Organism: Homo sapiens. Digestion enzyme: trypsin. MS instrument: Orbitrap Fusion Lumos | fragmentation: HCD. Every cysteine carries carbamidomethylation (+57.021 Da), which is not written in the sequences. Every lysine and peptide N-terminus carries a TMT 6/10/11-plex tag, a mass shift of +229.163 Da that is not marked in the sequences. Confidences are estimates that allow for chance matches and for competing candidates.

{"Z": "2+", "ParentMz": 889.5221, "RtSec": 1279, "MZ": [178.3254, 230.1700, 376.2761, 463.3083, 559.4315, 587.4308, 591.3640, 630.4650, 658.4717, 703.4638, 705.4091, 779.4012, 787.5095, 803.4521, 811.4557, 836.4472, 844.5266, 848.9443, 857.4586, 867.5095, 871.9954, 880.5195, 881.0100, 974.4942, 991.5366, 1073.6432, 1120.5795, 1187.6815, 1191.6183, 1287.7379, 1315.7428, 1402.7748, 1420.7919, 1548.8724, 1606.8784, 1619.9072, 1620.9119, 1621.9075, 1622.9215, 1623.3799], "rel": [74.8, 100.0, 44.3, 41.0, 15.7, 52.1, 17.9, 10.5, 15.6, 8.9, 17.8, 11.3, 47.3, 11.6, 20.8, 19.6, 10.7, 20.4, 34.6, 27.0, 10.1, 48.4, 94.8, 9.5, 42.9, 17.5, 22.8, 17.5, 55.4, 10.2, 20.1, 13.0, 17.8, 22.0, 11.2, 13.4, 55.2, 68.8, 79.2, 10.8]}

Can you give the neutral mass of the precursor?
1777.030 Da; that is (m/z − 1.00728) times 2.

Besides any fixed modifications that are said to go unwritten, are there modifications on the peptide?
None to report.

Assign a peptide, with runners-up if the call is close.
KAEGTQNQSK [high, 99%]

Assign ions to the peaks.
230.17	intact tag
881.01	parent-NH3 2+
1191.62	y(9)
587.43	b(1)
880.52	parent-H2O 2+
787.51	b(3)
376.28	y(1)
991.54	y(7)
463.31	y(2)
1120.58	y(8)
1315.74	b(8)
591.36	y(3)
705.41	y(4)
1073.64	b(6)
1187.68	b(7)
559.43	a(1)
658.47	b(2)
1402.77	b(9)
844.53	b(4)
630.47	a(2)
1287.74	a(8)

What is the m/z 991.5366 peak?
The ion y(7) gives the peak at m/z 991.5366; it corresponds to the last 7 residues (GTQNQSK), charge 1+.

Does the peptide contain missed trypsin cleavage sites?
After K1; 1 in total.

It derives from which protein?
Ribosome-binding protein 1 (RRBP1, Q9P2E9), residues 201 to 210.